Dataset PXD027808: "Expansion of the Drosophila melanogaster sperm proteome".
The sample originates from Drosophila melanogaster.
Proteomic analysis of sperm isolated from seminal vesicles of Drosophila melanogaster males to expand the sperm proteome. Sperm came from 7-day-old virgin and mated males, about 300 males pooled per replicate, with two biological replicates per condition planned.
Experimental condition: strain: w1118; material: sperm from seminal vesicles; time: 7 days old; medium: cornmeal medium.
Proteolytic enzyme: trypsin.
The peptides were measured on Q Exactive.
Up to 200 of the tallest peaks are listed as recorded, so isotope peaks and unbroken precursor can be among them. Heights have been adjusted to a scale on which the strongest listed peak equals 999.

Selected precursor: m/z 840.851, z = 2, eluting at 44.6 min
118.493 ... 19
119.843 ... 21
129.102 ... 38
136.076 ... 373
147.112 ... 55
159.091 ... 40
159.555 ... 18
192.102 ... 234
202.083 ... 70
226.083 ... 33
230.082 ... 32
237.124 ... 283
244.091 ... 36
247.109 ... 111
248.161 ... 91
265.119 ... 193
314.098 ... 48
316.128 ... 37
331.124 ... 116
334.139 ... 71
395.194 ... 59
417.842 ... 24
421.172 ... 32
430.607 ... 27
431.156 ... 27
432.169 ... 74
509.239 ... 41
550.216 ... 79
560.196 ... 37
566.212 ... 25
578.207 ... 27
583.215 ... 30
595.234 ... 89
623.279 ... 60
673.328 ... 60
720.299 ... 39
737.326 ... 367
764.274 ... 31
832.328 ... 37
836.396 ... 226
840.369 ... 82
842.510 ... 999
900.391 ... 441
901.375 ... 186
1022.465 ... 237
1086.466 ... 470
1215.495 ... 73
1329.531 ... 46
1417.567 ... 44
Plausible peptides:
1. YTSNEWYNNNM[Oxidation]TK (confidence 99%)
Mods: oxidation on M11 | Explained intensity: 63% | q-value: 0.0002
Peak annotations:
y1	147.112
y2	248.161
y3	395.194
y4	509.239
y5	623.279
y6	737.326
y7	900.391
y8	1086.466
y9	1215.495
y10	1329.531
b2	265.119
b5	595.234
y1-H2O	129.102
y6-CH4SO	673.328
y6-NH3	720.299
y8-CH4SO	1022.465
b2-H2O	247.109
b3-H2O	334.139
b5-NH3	578.207
b6-NH3	764.274
a2	237.124
parent-NH3^2+	832.328
internal SN	202.083
internal NE-H2O	226.083
internal NE	244.091
internal EW	316.128
internal SNE	331.124
internal TSNE	432.169
imm(Y)	136.076
imm(W)	159.091